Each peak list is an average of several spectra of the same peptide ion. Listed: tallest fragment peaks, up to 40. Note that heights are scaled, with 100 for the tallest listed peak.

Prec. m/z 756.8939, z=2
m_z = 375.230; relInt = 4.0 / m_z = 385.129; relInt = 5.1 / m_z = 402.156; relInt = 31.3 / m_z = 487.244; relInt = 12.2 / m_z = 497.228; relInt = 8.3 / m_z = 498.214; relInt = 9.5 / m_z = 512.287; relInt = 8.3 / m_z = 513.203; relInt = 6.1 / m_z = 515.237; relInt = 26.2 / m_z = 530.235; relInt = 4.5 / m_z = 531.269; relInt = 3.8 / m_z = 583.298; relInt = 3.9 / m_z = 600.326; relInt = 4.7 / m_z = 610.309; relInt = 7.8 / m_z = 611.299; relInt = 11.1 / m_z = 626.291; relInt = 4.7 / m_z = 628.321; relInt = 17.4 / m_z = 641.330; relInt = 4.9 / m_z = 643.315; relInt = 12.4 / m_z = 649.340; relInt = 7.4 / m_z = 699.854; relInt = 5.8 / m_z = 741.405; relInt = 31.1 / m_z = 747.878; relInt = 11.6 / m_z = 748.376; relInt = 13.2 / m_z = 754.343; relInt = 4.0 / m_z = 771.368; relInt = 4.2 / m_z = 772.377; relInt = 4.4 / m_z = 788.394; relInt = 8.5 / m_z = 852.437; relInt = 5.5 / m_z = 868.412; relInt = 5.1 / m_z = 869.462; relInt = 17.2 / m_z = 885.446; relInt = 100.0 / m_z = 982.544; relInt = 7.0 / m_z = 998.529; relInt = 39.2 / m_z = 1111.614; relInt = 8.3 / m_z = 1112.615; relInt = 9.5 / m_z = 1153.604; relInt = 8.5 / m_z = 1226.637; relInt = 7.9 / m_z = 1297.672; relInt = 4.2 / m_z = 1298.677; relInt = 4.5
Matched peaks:
mz,ion
375.230,y3 +VTR
512.287,y4 +H
641.330,y5 +E
788.394,y6 +F
885.446,y7 +P
998.529,y8 +L
1111.614,y9 +I
1226.637,y10 +D
1297.672,y11 +A
649.340,y11^2+
402.156,b4
515.237,b5 +I
628.321,b6 +L
771.368,y6-NH3
868.412,y7-NH3
385.129,b4-NH3
497.228,b5-H2O
498.214,b5-NH3
610.309,b6-H2O
611.299,b6-NH3
487.244,a5
600.326,a6
747.878,parent-H2O^2+
748.376,parent-NH3^2+
1112.615,y9 isotope
1298.677,y11 isotope
Potential peptides:
1) NTADILPFEHVTR	confident, 99%
Modifications: none | Elemental formula: C67H105N19O21 | Bond coverage: 9 of 12 | Order taken from the database: N1-T2, V11-R13

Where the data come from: In terms of species, the sample is from Zea mays. How were the ions fragmented? By CID.